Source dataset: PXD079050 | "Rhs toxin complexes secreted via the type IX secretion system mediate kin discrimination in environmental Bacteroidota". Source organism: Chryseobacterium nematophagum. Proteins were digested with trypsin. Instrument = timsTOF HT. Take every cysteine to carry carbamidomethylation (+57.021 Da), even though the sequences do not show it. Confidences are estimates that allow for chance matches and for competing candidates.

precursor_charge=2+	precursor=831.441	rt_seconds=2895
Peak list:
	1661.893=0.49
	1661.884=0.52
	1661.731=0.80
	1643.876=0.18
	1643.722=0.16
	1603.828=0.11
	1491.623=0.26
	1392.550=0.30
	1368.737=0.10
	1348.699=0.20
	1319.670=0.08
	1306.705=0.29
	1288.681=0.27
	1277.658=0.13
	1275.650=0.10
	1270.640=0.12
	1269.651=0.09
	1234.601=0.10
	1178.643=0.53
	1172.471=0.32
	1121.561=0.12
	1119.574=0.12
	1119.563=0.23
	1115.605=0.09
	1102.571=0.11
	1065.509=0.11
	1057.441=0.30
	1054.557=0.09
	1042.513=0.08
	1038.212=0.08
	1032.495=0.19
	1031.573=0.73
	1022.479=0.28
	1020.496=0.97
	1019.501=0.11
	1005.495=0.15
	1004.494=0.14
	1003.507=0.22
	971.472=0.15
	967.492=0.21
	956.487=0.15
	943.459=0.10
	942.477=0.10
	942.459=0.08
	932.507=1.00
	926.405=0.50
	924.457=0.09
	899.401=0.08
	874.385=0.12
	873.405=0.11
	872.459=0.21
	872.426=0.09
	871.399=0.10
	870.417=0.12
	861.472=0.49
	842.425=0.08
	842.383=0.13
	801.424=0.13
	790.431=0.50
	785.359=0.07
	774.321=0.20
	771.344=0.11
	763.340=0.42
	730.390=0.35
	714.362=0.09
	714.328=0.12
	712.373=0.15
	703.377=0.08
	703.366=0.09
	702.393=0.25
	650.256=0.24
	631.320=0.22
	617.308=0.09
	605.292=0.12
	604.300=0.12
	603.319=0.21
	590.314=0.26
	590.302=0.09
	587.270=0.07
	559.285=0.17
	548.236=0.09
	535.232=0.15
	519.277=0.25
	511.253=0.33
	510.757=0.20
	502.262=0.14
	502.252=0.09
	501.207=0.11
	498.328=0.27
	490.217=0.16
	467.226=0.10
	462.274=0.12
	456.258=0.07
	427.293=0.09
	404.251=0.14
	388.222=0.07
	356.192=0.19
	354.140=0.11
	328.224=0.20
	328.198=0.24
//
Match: GGAGLQFVAASIAN(+0.98)SGLK
Posterior probability: 0.98
Modifications: deamidation on N14
Cleavages seen: 9 of 17
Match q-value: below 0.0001
Measured neutral mass: 1660.867 Da
Explained peaks: {"y4": 404.251, "y5": 519.277, "y6": 590.314, "y8": 790.431, "y9": 861.472, "y10": 932.507, "y11": 1031.573, "y12": 1178.643, "y13": 1306.705, "b5": 356.192, "b7": 631.320, "b8": 730.390, "b9": 801.424, "b10": 872.459, "y5-NH3": 502.252, "y13-H2O": 1288.681, "b6-NH3": 467.226, "b8-H2O": 712.373, "b11-NH3": 942.477, "b12-H2O": 1054.557, "a5": 328.198, "a8": 702.393, "parent": 1661.884}